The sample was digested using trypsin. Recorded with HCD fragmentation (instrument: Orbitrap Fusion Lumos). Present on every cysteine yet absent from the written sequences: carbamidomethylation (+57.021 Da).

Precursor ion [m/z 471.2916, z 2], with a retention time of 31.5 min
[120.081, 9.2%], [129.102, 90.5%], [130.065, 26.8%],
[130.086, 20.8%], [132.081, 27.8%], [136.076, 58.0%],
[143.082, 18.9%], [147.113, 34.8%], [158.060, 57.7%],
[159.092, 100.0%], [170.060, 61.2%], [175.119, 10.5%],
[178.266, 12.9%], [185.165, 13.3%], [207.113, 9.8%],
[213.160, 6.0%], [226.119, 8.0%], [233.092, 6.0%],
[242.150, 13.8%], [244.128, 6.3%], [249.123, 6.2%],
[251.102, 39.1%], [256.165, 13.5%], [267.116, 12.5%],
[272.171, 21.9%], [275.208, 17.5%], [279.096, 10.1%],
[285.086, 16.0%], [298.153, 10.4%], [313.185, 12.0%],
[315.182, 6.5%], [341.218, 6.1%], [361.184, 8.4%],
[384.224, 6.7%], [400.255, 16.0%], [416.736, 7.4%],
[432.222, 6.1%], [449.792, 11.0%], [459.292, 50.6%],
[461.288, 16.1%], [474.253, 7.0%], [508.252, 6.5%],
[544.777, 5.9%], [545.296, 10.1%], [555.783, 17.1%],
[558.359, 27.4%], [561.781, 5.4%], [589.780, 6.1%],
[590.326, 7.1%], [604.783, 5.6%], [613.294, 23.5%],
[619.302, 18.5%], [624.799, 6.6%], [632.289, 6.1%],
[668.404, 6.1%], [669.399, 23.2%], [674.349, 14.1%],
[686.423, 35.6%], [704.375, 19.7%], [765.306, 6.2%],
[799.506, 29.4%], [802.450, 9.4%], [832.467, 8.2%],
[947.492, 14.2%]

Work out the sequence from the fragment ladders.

The precursor is at m/z 471.2916, its charge is 2+, and its neutral mass is 940.569 Da.

From the C-terminus, the y series, with water plus one proton (19.018) as its origin:
y1 147.113: +128.095 = K
y2 275.208: +128.095 = K
y4 459.292: +184.084 = a mass that would fit P + S
y5 558.359: +99.067 = V
y6 686.423: +128.064 = Q
y7 799.506: +113.083 = L/I
The gap from the last y ion to the whole peptide (MH+) is 142.07, which corresponds to perhaps A + A

b ions: N-terminus first, starting mass one proton (1.007):
b? 143.082: +142.075 = perhaps A + A
b? 256.165: +113.083 = L/I
b? 384.224: +128.059 = Q

Reading, N- to C-terminus: [gap 142.075]LQV[gap 184.084]KK (unresolved stretches are given as masses). L = Leu or Ile.

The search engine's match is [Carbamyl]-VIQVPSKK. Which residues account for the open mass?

142.075: [Carbamyl]-V, 142.074 by calculation
184.084: PS, 184.085 by calculation
Its calculated mass is 940.571 Da, and the precursor gives 940.569.

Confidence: probable
What each peak is:
129.102,y1-H2O
130.086,y1-NH3
143.082,b1
147.113,y1
256.165,b2
275.208,y2
313.185,PSK internal
341.218,IQV internal
384.224,b3
400.255,y7(2+)
459.292,y4
558.359,y5
668.404,y6-H2O
669.399,y6-NH3
686.423,y6
799.506,y7